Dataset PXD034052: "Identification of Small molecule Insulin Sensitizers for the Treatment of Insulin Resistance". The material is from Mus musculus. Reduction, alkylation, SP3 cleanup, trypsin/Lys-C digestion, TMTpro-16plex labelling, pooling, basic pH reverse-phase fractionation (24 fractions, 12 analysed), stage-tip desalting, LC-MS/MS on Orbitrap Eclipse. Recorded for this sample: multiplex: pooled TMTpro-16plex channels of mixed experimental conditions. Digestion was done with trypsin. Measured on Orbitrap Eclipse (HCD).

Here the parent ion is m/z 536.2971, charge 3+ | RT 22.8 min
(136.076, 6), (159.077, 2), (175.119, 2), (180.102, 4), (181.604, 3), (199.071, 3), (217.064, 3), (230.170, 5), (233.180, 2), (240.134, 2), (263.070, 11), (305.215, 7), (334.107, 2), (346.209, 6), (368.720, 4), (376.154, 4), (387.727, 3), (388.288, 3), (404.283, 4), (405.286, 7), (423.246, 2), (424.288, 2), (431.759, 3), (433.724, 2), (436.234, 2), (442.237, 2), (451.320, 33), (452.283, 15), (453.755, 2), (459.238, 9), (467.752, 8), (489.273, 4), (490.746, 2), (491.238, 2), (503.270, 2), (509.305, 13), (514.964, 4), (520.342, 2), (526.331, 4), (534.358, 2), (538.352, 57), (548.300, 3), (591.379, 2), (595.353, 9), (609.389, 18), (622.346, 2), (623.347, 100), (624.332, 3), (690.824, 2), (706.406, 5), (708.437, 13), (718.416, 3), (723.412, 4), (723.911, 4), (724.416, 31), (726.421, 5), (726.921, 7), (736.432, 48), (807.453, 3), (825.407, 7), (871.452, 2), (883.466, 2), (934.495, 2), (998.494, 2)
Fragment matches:
451.32 y1
538.35 y2
609.39 y3
724.42 y4
871.45 y5
436.23 y5++
452.28 b1
509.31 b2
623.35 b3
736.43 b4
883.47 b5
998.49 b6
520.34 y2-H2O
591.38 y3-H2O
706.41 y4-H2O
807.45 y5-CH4SO
718.42 b4-H2O
934.50 b6-CH4SO
424.29 a1
595.35 a3
708.44 a4
514.96 precursor-CH4SO+++
159.08 AS internal
263.07 M(ox)D internal
334.11 M(ox)DA internal
376.15 LM(ox)D internal
305.22 whole tag
First choice: (tmtpro)-FGNLM(ox)DASK(tmtpro)
Confidence: 0.99
Alternatives: none
Molecular formula: C58[13C]14H117N13[15N]4O21S
Theoretical neutral mass: 1605.8682 Da
Error: +0.8 ppm
Explained intensity: 74%
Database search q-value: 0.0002
Protein: Phosphoglucomutase-1 (Pgm1, Q9D0F9)
Location: 362-370
Protein's organism: Mus musculus
Termini: one end was not made by the enzyme
Residues whose order the peaks leave open: none